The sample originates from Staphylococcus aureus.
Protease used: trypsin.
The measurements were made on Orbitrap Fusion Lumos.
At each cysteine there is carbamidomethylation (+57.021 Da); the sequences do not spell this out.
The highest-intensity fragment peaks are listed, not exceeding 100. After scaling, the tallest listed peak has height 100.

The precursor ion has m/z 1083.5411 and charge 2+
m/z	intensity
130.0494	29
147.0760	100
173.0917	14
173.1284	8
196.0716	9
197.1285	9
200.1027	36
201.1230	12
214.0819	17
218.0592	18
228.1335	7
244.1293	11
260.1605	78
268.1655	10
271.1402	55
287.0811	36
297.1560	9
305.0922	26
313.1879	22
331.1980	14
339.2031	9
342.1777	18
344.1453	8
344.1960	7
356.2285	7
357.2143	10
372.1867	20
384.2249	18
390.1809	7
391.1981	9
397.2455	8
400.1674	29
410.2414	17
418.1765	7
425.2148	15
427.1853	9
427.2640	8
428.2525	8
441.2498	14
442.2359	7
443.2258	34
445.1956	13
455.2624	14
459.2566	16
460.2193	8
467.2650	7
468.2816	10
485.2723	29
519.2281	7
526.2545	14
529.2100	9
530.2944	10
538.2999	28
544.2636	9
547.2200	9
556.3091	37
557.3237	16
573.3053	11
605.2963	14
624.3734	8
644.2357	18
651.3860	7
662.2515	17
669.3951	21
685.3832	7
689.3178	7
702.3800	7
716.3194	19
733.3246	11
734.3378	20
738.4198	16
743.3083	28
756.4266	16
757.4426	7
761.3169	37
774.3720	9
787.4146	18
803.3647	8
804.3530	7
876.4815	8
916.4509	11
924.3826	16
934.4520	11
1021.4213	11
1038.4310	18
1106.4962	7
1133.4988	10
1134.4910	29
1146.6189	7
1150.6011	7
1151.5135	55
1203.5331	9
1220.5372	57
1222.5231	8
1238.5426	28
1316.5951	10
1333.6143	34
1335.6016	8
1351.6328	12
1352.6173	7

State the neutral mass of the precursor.
It is 2165.068 Da, since (m/z − 1.00728) × 2 gives that value.

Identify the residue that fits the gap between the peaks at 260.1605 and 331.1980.
Delta = 71.0375; match: alanine (A) (residue mass 71.0371).

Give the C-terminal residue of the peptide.
Glutamine, i.e. Q.

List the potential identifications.
GCSIEDVYNLSIITAAQALQ
Probability: 0.99
Alternative assignments: none

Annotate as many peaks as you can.
130.0494 → y1-NH3
147.0760 → y1
173.0917 → internal-TA
173.1284 → internal-SI-CO
200.1027 → internal-AQ
201.1230 → internal-SI
218.0592 → b2
228.1335 → internal-NL
244.1293 → internal-TAA
260.1605 → y2
271.1402 → internal-AAQ
287.0811 → b3-H2O
305.0922 → b3
313.1879 → y3-H2O
331.1980 → y3
342.1777 → internal-AAQA
344.1453 → internal-EDV
357.2143 → internal-ITAA
372.1867 → internal-TAAQ
384.2249 → internal-AQAL
390.1809 → a4
391.1981 → internal-YNL
400.1674 → b4-H2O
418.1765 → b4
428.2525 → internal-NLSI
441.2498 → y4-H2O
442.2359 → y4-NH3
445.1956 → internal-SIED
459.2566 → y4
519.2281 → a5
529.2100 → b5-H2O
530.2944 → y5
547.2200 → b5
644.2357 → b6-H2O
662.2515 → b6
702.3800 → y7
733.3246 → a7
743.3083 → b7-H2O
761.3169 → b7
924.3826 → b8
1038.4310 → b9
1133.4988 → b10-H2O
1134.4910 → b10-NH3
1151.5135 → b10
1220.5372 → b11-H2O
1238.5426 → b11
1333.6143 → b12-H2O
1351.6328 → b12

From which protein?
Phosphate acetyltransferase (pta, P65862), residues 309 to 328.

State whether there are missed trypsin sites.
There are none.